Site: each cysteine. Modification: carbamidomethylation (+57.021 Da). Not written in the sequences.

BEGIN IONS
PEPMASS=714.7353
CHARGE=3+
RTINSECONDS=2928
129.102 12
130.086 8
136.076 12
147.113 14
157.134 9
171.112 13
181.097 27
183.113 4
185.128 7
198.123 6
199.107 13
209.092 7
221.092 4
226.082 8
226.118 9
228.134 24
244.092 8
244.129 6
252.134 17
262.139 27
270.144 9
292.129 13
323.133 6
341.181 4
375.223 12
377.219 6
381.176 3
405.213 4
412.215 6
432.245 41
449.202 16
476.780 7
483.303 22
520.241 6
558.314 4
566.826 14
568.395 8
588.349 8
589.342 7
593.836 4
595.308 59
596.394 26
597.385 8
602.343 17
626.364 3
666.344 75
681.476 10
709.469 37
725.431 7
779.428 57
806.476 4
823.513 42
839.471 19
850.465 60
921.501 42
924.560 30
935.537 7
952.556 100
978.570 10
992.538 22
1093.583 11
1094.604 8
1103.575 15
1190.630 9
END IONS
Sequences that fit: {"NVLRIINEPTAAAIAYGLDK": "almost certain, 98%"}
Monoisotopic mass: 2141.1845 Da | Mass error: -0.2 ppm | Explained intensity: 84% | Precursor neutral mass: 2141.184 Da
Explained peaks: 147.113 = y1, 262.139 = y2, 375.223 = y3, 432.245 = y4, 595.308 = y5, 666.344 = y6, 779.428 = y7, 850.465 = y8, 921.501 = y9, 992.538 = y10, 1093.583 = y11, 1190.630 = y12, 483.303 = b4, 709.469 = b6, 823.513 = b7, 952.556 = b8, 476.780 = b8 2+, 129.102 = y1-H2O, 130.086 = y1-NH3, 244.129 = y2-H2O, 935.537 = b8-NH3, 566.826 = b10-H2O 2+, 602.343 = b11-H2O 2+, 681.476 = a6, 924.560 = a8, 157.134 = int(AI-CO), 171.112 = int(GL), 181.097 = int(PT-H2O), 185.128 = int(AI), 199.107 = int(PT), 221.092 = int(YG), 226.082 = int(NE-H2O), 228.134 = int(IN), 244.092 = int(NE), 252.134 = int(PTA-H2O), 270.144 = int(PTA), 292.129 = int(AYG), 341.181 = int(PTAA), 405.213 = int(IAYG), 412.215 = int(PTAAA), 449.202 = int(YGLD), 136.076 = imm(Y)

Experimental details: Sample source (organism): Homo sapiens. Fragmented by HCD.